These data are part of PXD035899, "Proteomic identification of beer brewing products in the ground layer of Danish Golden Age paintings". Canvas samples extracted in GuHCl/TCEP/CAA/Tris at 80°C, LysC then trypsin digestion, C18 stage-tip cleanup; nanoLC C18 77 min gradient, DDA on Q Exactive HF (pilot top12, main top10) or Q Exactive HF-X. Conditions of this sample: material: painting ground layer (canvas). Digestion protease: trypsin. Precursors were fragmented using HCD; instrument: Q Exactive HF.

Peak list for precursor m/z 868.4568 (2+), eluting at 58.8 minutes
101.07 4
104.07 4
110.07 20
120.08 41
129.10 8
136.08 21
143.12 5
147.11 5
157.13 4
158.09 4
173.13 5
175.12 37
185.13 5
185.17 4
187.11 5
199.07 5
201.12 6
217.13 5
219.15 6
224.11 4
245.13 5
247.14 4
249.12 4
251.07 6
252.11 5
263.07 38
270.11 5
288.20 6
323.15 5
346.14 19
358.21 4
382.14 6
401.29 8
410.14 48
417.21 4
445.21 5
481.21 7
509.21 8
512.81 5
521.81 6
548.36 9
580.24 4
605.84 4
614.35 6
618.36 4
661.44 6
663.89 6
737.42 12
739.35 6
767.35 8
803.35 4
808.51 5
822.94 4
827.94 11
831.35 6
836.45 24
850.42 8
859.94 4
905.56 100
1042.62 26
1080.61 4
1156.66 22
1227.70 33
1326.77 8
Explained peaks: y1 +R = 175.12; y2 +I = 288.20; y3 +L = 401.29; y4 +F = 548.36; y5 +L = 661.44; y6 +F = 808.51; y7 +P = 905.56; y8 +H = 1042.62; y8 2+ = 521.81; y9 +N = 1156.66; y10 +A = 1227.70; y10 2+ = 614.35; y11 +V = 1326.77; y11 2+ = 663.89; y12 2+ +F = 737.42; b2 +M(ox)D = 263.07; b3 +F = 410.14; b4 +V = 509.21; b5 +A = 580.24; b7 +NH = 831.35; y1-NH3 = 158.09; y10-NH3 2+ = 605.84; b2-CH4SO = 199.07; b3-CH4SO = 346.14; b4-CH4SO = 445.21; b7-CH4SO = 767.35; a3 = 382.14; a4 = 481.21; a7 = 803.35; p-CH4SO 2+ = 836.45; p-NH3 2+ = 859.94; int. PF-CO = 217.13; int. FV-CO = 219.15; int. NH-CO = 224.11; int. PF = 245.13; int. FV = 247.14; int. NH = 252.11; int. ANH = 323.15; int. PFL = 358.21; int. PFLFL = 618.36; Imm-H = 110.07; Imm-F = 120.08
Ranking:
- M(ox)DFVANHPFLFLIR: 99%
Modified residues: oxidation on M1 | Molecular formula: C83H122N20O19S | Precursor error: +4.3 ppm | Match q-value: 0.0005 | Measured neutral mass: 1734.899 Da